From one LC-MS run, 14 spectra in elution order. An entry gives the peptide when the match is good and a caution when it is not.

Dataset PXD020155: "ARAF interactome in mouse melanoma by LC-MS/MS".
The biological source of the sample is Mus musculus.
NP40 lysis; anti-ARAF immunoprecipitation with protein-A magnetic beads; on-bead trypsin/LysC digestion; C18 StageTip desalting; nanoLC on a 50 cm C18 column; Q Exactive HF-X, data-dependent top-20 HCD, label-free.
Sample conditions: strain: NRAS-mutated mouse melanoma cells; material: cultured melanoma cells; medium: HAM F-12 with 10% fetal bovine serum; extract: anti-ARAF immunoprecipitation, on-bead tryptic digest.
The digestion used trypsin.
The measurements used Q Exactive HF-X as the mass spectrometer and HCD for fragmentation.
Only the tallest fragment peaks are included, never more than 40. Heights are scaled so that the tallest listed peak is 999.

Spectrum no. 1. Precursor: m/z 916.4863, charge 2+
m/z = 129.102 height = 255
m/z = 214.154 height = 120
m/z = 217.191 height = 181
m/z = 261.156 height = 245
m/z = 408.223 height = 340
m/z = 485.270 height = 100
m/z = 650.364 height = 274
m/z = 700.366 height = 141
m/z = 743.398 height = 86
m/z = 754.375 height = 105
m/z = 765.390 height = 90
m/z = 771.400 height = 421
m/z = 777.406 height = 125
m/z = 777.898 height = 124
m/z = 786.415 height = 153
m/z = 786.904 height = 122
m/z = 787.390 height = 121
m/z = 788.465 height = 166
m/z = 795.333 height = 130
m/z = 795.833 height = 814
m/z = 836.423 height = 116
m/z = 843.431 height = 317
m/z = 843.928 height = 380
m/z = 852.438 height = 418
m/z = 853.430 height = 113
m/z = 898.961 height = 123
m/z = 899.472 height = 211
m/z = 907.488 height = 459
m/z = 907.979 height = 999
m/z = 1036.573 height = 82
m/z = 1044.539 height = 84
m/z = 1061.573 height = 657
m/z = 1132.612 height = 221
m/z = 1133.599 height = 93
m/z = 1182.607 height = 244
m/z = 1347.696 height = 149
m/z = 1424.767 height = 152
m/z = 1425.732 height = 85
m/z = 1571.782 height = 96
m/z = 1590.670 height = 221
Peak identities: y2 = 261.156; y3 = 408.223; y5 = 650.364; y6 = 765.390; y7 = 836.423; y9 = 1061.573; y10 = 1132.612; y12 = 1347.696; y15(2+) = 852.438; b4 = 485.270; b6 = 700.366; b7 = 771.400; b11 = 1182.607; b13 = 1424.767; b14(2+) = 786.415; b15(2+) = 843.431; y1-H2O = 129.102; y9-NH3 = 1044.539; y14-H2O(2+) = 786.904; y14-NH3(2+) = 787.390; y15-NH3(2+) = 843.928; b7-NH3 = 754.375; b14-H2O(2+) = 777.406; b14-NH3(2+) = 777.898; prec-H2O(2+) = 907.488; prec-NH3(2+) = 907.979
Putative peptide: KLNESQAPKADNKFNK
ID confidence: medium

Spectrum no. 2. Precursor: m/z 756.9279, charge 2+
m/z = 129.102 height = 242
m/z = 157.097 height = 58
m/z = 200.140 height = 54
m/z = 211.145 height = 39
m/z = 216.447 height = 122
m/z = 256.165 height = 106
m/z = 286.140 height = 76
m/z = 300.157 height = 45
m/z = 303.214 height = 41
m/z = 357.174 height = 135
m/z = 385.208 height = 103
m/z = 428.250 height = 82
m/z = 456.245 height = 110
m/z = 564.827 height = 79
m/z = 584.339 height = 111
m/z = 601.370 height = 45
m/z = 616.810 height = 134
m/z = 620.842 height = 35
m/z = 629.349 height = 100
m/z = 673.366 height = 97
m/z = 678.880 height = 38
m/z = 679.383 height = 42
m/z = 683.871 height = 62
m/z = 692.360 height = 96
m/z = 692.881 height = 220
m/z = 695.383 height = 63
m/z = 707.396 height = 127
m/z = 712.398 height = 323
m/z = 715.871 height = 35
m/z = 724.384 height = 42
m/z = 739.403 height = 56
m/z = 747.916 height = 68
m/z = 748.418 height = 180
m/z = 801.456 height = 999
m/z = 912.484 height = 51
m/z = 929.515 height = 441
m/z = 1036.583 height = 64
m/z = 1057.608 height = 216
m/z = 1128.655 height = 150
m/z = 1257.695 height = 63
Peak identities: y2 = 303.214; y7 = 801.456; y8 = 929.515; y9 = 1057.608; y10 = 1128.655; y10(2+) = 564.827; y11 = 1257.695; y11(2+) = 629.349; y12(2+) = 678.880; y13(2+) = 707.396; b2 = 157.097; b3 = 256.165; b4 = 385.208; b5 = 456.245; b6 = 584.339; b7 = 712.398; b13(2+) = 683.871; y8-NH3 = 912.484; y11-NH3(2+) = 620.842; a2 = 129.102; a5 = 428.250; prec-H2O(2+) = 747.916; prec-NH3(2+) = 748.418; int. AK = 200.140; int. GVE = 286.140; int. VEA = 300.157; int. GVEA = 357.174; y12(2+) 13C = 679.383
Putative peptide: VGVEAKQP[Oxidation]NSAIRK
ID confidence: medium

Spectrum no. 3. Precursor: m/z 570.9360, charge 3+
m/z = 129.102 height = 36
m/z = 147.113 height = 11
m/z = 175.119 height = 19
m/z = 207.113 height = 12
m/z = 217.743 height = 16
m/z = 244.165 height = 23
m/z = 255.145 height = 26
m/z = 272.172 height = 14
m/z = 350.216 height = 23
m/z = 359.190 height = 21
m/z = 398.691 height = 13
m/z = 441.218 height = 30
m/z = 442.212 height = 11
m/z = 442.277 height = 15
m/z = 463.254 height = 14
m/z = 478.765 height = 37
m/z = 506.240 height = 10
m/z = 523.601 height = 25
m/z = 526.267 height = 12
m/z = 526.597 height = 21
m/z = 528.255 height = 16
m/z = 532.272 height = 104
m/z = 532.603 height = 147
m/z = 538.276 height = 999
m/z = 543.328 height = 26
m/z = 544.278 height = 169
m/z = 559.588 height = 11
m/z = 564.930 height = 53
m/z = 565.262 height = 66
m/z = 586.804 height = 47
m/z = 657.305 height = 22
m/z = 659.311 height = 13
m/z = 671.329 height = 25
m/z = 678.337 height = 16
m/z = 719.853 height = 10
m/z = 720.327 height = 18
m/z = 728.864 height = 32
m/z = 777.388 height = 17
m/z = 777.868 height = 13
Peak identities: y1 = 175.119; y2 = 272.172; y4 = 442.277; y5 = 543.328; y6(2+) = 350.216; y8(2+) = 478.765; y10(2+) = 586.804; y2-NH3 = 255.145; y12-H3PO4(2+) = 678.337; y13-H3PO4(2+) = 728.864; b4-H3PO4 = 441.218; b5-H3PO4 = 528.255; b12-H3PO4(2+) = 671.329; b13-H3PO4(2+) = 719.853; prec-H3PO4(3+) = 538.276; prec-H2O(3+) = 564.930; prec-NH3(3+) = 565.262
Putative peptide: RTNS[Phospho]SEQERTGLPR
ID confidence: fairly high
Next best: RT[Phospho]NSSEQERTGLPR - very low
These differ only in where the modification sits.

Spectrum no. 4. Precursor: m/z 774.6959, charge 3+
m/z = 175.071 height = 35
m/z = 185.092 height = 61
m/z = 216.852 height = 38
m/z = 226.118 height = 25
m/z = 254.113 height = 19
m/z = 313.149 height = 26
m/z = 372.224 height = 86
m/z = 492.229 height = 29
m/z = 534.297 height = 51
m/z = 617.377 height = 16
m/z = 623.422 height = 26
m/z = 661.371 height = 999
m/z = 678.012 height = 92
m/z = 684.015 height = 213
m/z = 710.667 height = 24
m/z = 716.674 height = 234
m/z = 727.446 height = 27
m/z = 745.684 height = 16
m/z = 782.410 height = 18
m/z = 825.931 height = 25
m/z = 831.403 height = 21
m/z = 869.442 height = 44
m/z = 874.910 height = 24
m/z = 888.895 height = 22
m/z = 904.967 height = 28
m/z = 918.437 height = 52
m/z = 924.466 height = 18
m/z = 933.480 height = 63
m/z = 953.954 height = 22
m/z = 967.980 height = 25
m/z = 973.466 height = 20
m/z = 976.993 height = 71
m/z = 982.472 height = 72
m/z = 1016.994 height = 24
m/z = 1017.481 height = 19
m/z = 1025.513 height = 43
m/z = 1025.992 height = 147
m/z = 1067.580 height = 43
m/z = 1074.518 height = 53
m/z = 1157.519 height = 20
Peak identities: y3 = 372.224; y6 = 727.446; y9 = 1067.580; y9(2+) = 534.297; y14(2+) = 831.403; y16(2+) = 918.437; y17(2+) = 953.954; y18(2+) = 982.472; y20(2+) = 1074.518; y20(3+) = 716.674; y21(3+) = 745.684; b2 = 175.071; y14-H3PO4(2+) = 782.410; y15-H3PO4(2+) = 825.931; y16-H3PO4(2+) = 869.442; y17-H3PO4(2+) = 904.967; y18-H3PO4(2+) = 933.480; y18-H2O(2+) = 973.466; y19-H3PO4(2+) = 976.993; y20-H3PO4(2+) = 1025.513; b3-H2O = 254.113; b11-H2O(2+) = 492.229; b13-H3PO4 = 1157.519; int. PSGA = 313.149
Putative peptide: SSPSGASSPRSSS[Phospho]PQDKNLPQK
ID confidence: low
Next best: SSPSGASSPRS[Phospho]SSPQDKNLPQK - very low; SSPSGASSPRSS[Phospho]SPQDKNLPQK - very low
These differ only in where the modification sits.

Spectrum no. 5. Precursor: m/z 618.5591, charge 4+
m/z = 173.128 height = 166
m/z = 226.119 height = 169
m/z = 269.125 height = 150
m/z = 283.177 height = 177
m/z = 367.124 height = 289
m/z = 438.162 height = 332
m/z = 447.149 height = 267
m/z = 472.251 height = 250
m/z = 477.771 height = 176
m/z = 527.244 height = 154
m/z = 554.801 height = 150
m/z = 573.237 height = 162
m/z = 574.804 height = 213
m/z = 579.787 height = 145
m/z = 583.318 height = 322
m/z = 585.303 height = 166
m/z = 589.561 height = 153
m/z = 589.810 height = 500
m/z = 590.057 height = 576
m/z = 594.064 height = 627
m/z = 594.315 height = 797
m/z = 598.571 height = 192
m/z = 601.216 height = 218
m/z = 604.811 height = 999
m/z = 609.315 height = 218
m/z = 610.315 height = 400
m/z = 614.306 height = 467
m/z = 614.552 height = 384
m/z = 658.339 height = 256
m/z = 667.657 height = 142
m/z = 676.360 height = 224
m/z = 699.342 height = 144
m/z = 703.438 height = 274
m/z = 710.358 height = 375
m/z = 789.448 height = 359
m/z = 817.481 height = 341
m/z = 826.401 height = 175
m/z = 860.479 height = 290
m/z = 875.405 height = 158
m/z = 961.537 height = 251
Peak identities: y6 = 703.438; y7 = 817.481; y8(2+) = 477.771; y10(2+) = 583.318; b4 = 472.251; y10-NH3(2+) = 574.804; b11-H3PO4(2+) = 604.811; b13-H3PO4(2+) = 710.358; prec-H3PO4(4+) = 594.064; prec-NH3(4+) = 614.306; prec-H3PO4(4+) 13C = 594.315; prec-NH3(4+) 13C = 614.552
Putative peptide: LRSDSHSRSLS[Phospho]PNHNTLQTLK
ID confidence: low
Next best: LRSDS[Phospho]HSRSLSPNHNTLQTLK - very low; LRSDSHSRS[Phospho]LSPNHNTLQTLK - very low; LRSDSHS[Phospho]RSLSPNHNTLQTLK - very low
These differ only in where the modification sits.

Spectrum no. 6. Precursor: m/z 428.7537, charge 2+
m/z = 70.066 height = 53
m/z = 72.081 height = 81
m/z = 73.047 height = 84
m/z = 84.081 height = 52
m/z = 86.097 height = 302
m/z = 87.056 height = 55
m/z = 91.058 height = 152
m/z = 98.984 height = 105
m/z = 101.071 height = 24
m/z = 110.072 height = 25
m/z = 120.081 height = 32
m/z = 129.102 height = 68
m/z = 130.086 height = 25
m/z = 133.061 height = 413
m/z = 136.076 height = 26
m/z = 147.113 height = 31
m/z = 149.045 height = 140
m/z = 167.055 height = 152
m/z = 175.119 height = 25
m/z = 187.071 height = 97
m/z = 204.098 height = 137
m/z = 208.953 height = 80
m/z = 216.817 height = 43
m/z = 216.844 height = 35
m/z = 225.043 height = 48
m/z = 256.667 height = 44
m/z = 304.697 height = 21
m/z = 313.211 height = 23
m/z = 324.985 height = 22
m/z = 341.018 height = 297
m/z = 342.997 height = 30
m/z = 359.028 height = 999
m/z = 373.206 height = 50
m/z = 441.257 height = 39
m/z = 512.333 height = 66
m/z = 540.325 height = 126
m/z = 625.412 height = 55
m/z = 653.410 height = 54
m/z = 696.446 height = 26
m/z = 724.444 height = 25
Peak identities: y1 = 133.061; y2 = 204.098; b4 = 441.257; b5 = 540.325; b6 = 653.410; b7 = 724.444; y2-NH3 = 187.071; a5 = 512.333; a6 = 625.412; imm(V) = 72.081; imm(L/I) = 86.097; imm(N) = 87.056
Putative peptide: GRLNVLAN
ID confidence: fairly high

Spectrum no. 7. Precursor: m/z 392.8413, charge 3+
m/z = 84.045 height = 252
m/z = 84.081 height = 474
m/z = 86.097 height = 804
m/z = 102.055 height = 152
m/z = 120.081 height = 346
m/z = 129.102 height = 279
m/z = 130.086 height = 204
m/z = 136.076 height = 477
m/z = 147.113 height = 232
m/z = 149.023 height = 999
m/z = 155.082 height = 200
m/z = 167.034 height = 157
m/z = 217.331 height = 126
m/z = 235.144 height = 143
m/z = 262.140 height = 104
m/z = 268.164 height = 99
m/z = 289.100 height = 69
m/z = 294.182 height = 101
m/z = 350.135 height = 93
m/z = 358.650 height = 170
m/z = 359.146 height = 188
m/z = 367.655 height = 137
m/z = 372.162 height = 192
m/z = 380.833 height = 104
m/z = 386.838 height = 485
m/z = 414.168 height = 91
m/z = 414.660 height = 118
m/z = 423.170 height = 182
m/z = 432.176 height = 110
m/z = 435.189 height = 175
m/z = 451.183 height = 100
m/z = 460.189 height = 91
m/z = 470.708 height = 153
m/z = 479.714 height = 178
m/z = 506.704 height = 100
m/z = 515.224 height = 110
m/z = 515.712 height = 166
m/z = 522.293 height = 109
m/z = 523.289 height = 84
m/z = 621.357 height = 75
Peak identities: y1 = 147.113; y2 = 262.140; y7(2+) = 432.176; y1-H2O = 129.102; y1-NH3 = 130.086; y7-H2O(2+) = 423.170; y8-H2O(2+) = 479.714; y9-H2O(2+) = 515.224; a1 = 102.055; prec-H2O(3+) = 386.838; imm(E-H2O) = 84.045; imm(K-NH3) = 84.081; imm(L/I) = 86.097; imm(Y) = 136.076
Putative peptide: EAIEGTYIDK + a calcium ion in place of two protons (+37.947 Da) (site open)
ID confidence: very low

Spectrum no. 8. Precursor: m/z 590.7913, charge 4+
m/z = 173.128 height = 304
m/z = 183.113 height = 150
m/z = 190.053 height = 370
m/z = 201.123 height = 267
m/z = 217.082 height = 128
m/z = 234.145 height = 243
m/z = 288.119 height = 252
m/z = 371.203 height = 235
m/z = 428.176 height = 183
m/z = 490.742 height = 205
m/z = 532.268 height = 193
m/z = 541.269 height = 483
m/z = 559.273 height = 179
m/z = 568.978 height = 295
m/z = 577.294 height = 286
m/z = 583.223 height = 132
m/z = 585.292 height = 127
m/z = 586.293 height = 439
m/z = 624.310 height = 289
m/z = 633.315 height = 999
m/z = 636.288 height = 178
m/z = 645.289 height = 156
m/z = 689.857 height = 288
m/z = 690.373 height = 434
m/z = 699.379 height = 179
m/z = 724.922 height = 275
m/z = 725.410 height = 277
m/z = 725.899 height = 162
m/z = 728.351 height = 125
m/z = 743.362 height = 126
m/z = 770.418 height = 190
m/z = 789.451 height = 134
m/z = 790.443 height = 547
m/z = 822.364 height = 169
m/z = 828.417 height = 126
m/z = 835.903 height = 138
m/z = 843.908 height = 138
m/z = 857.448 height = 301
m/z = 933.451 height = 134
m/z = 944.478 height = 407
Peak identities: y2 = 234.145; y3 = 371.203; y5 = 586.293; y6 = 699.379; y7 = 770.418; y8 = 857.448; y9 = 944.478; y10(2+) = 541.269; y12(2+) = 633.315; y13(2+) = 689.857; b2 = 201.123; y10-H2O(2+) = 532.268; y12-H2O(2+) = 624.310; b2-H2O = 183.113; b9-H2O = 822.364; a2 = 173.128
Putative peptide: LSASEALGSAALPSHSSAISQHSK with an aluminium ion in place of three protons (+23.958 Da); the site is not settled
ID confidence: fairly high

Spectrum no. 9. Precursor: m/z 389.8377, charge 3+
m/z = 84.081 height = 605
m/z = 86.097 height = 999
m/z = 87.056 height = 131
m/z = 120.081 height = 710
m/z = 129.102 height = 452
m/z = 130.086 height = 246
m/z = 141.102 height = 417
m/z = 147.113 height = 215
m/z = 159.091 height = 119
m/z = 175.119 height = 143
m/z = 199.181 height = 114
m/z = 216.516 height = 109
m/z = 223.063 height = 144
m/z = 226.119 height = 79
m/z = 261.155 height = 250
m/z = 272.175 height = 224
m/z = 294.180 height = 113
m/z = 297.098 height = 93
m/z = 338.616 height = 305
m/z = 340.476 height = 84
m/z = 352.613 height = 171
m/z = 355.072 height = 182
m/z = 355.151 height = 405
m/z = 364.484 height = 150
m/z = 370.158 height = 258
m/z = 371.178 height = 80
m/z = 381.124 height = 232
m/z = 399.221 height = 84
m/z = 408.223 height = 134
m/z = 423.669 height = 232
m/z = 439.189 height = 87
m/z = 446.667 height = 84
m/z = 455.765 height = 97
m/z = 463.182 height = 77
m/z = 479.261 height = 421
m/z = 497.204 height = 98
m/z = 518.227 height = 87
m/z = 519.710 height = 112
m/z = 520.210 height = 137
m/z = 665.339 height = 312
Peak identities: y1 = 147.113; y2 = 294.180; y1-H2O = 129.102; y1-NH3 = 130.086; y7-H2O(2+) = 439.189; y9-H2O(2+) = 518.227; b5-NH3 = 520.210; a1 = 87.056; imm(K-NH3) = 84.081; imm(L/I) = 86.097; imm(F) = 120.081
Putative peptide: NGTTYEGIFK with a calcium ion in place of two protons (+37.947 Da) (unlocalised)
ID confidence: very low

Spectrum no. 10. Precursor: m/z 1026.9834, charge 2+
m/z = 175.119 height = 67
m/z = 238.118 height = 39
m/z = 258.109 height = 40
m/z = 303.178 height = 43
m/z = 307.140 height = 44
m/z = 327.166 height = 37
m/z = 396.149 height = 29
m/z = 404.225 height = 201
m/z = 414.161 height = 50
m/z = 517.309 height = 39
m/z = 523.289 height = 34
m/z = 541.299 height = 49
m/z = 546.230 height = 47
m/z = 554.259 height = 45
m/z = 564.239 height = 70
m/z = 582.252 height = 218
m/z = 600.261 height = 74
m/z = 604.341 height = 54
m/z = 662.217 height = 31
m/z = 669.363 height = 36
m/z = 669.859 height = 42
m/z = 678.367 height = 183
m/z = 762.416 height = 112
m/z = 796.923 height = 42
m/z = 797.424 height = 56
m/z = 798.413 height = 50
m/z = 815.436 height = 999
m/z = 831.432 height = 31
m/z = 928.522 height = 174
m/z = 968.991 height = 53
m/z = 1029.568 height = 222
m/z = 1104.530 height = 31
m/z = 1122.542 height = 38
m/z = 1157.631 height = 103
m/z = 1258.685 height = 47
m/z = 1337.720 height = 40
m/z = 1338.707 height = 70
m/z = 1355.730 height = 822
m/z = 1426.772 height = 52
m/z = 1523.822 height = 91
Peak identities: y1 = 175.119; y2 = 303.178; y3 = 404.225; y4 = 517.309; y5 = 604.341; y7 = 815.436; y8 = 928.522; y9 = 1029.568; y10 = 1157.631; y11 = 1258.685; y12 = 1355.730; y12(2+) = 678.367; y13 = 1426.772; y14 = 1523.822; y14(2+) = 762.416; y7-H2O = 797.424; y7-NH3 = 798.413; y12-H2O = 1337.720; y12-NH3 = 1338.707; y12-H2O(2+) = 669.363; y12-NH3(2+) = 669.859; y15-H3PO4(2+) = 796.923; b3-H2O = 258.109; b7-H3PO4 = 600.261; int. PTQ = 327.166; int. PTQTL = 541.299
Putative peptide: STSSS[Phospho]PAPTQTLPNSITQR
ID confidence: fairly high

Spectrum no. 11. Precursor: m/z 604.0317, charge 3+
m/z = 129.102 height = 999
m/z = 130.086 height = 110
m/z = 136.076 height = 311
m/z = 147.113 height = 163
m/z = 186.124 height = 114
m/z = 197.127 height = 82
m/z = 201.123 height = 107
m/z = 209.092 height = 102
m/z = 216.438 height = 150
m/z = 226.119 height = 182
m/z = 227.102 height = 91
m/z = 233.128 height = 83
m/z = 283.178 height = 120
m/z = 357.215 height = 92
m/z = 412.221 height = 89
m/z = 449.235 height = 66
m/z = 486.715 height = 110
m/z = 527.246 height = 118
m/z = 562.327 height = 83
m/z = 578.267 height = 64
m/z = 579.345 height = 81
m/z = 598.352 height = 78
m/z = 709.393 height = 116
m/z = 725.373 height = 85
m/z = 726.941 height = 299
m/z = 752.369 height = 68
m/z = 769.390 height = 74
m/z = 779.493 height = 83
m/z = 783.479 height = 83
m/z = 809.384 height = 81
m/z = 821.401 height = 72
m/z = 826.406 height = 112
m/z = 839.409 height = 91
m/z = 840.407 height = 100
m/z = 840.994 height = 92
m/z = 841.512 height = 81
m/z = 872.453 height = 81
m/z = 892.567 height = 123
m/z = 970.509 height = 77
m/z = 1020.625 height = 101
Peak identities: y1 = 147.113; y7 = 892.567; y8 = 1020.625; y9(2+) = 579.345; y12(2+) = 726.941; y13(2+) = 783.479; y14(2+) = 840.994; b3 = 357.215; y1-H2O = 129.102; y1-NH3 = 130.086; b2-H2O = 226.119; b2-NH3 = 227.102; imm(Y) = 136.076
Putative peptide: KDIPVVHQLLSRYLK at M+1
ID confidence: high

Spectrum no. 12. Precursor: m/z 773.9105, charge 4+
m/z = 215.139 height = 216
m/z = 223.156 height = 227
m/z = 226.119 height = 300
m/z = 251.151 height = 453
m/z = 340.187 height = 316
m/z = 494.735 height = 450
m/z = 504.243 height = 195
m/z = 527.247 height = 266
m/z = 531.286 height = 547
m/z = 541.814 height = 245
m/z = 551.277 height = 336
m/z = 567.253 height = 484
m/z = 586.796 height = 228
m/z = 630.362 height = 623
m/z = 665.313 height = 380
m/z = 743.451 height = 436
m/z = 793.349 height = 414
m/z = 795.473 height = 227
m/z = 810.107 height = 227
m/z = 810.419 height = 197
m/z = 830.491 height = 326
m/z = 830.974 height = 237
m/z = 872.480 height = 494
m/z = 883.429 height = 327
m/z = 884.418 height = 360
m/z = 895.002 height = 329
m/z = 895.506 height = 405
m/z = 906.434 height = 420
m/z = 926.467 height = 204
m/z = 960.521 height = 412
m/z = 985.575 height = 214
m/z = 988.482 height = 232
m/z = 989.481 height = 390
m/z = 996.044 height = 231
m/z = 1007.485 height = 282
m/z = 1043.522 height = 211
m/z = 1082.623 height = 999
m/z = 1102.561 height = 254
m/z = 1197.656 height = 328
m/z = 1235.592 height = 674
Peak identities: y14(2+) = 830.491; y15(2+) = 895.002; y16(2+) = 960.521; y17(2+) = 996.044; b2 = 251.151; b4 = 551.277; b5 = 665.313; b8 = 988.482; b8(2+) = 494.735; b10(2+) = 586.796; a2 = 223.156; int. PEL = 340.187; y15(2+) 13C = 895.506; b8 13C = 989.481
Putative peptide: IHYHNPPELAMEALEVYFRLHASILK at M+1
ID confidence: fairly high

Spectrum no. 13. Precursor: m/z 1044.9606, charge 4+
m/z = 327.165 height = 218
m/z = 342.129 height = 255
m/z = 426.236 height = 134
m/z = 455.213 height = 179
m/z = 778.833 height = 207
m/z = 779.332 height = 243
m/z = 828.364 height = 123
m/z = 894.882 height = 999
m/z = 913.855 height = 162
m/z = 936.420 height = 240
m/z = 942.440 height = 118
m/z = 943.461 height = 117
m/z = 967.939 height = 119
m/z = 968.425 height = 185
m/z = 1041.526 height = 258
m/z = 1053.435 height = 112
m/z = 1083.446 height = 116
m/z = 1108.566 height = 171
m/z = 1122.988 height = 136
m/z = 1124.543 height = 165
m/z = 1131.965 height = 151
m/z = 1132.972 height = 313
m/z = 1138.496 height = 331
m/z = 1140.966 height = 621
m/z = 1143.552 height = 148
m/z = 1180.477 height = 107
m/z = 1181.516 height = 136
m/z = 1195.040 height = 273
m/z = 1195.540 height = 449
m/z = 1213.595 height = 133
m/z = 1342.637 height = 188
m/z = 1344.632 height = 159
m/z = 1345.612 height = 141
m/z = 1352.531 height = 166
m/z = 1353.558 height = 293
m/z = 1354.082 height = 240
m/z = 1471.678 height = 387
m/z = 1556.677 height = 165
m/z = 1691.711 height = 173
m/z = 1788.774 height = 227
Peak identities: y8 = 936.420; y10 = 1180.477; y12 = 1352.531; y15 = 1691.711; y16 = 1788.774; y16(2+) = 894.882; y20(2+) = 1140.966; b9 = 942.440; b12 = 1213.595; b13 = 1342.637; b14 = 1471.678; y19-H2O(2+) = 1083.446; y20-H2O(2+) = 1131.965; b11-H2O = 1124.543; int. PSAA = 327.165; int. PSAAV = 426.236
Putative peptide: LGLGIDEDEVTAEEPSAAVPDEIPPLEGDEDASRMEEVD + a potassium ion in place of a proton (+37.956 Da) (site open)
ID confidence: low

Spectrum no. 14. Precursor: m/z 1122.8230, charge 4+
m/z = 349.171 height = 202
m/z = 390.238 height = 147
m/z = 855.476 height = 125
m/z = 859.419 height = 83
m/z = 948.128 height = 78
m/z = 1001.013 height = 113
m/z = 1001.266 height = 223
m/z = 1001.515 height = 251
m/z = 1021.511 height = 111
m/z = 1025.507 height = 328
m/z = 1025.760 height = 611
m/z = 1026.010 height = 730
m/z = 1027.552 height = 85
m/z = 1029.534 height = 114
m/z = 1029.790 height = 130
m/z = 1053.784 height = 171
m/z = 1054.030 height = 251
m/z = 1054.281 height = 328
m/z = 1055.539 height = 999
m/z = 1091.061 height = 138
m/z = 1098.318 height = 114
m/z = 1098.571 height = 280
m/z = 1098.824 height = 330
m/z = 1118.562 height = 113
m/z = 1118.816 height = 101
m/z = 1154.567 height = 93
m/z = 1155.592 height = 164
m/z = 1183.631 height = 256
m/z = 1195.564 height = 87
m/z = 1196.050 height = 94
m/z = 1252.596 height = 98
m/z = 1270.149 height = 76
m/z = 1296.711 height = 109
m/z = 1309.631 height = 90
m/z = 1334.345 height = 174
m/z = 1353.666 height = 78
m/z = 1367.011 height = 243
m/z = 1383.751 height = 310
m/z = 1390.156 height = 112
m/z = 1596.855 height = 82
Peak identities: y3 = 349.171; y7 = 859.419; y9 = 1055.539; y10 = 1183.631; y11 = 1296.711; y12 = 1383.751; y14 = 1596.855; y15(2+) = 855.476; y21(2+) = 1155.592; y36(3+) = 1367.011; y36(4+) = 1025.507; y37(4+) = 1053.784; b3 = 390.238; b19(2+) = 1154.567; b24(2+) = 1390.156; prec-H3PO4(4+) = 1098.318; prec-NH3(4+) = 1118.562; y36(4+) 13C = 1025.760; y36(4+) 13C2 = 1026.010; y37(4+) 13C = 1054.030; y37(4+) 13C2 = 1054.281; prec-H3PO4(4+) 13C = 1098.571; prec-H3PO4(4+) 13C2 = 1098.824; prec-NH3(4+) 13C = 1118.816
Putative peptide: YLLPS[Phospho]LEKELFLAEHSDLEEGGLDLNVSLKPVSFYISDK
ID confidence: low
Next best: YLLPSLEKELFLAEHS[Phospho]DLEEGGLDLNVSLKPVSFYISDK - very low
These differ only in where the modification sits.